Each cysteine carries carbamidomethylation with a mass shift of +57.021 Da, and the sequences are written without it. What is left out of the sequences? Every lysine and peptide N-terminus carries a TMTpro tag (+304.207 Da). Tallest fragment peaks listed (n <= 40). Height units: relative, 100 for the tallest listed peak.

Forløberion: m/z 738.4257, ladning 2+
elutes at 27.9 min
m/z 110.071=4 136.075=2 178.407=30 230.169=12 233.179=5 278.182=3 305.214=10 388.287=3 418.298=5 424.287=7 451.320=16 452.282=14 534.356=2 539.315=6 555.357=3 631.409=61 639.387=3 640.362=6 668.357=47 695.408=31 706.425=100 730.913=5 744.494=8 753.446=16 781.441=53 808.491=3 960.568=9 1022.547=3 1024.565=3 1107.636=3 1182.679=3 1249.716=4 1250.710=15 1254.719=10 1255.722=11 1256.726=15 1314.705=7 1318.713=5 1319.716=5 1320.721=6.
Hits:
1) FSEIPM[Oxidation]K [0.99]
Modifications: oxidation on M6
Chemical formula: C55[13C]14H112N10[15N]4O18S
Error: +1.2 ppm
Intensity explained: 70%
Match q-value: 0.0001
From protein: SWI/SNF-related matrix-associated actin-dependent regulator of chromatin subfamily D member 2 (SMARCD2, Q92925)
Residues: 370-376
Species: Homo sapiens
Residues the ladder does not order: P5-M6
Annotation: {"451.320": "y1", "695.408": "y3", "808.491": "y4", "1024.565": "y6", "452.282": "b1", "539.315": "b2", "668.357": "b3", "781.441": "b4", "534.356": "y2-CH4SO", "631.409": "y3-CH4SO", "744.494": "y4-CH4SO", "960.568": "y6-CH4SO", "424.287": "a1", "640.362": "a3", "753.446": "a4", "706.425": "precursor-CH4SO^2", "305.214": "tag ion"}

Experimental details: Species: Homo sapiens. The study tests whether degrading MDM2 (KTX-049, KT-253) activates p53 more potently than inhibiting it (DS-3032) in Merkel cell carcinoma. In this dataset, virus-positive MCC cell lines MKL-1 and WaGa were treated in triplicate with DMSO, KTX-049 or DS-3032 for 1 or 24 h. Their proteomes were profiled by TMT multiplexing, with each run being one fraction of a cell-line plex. Protein cleavage by trypsin. Fragmentation: HCD; instrument: Orbitrap Fusion Lumos.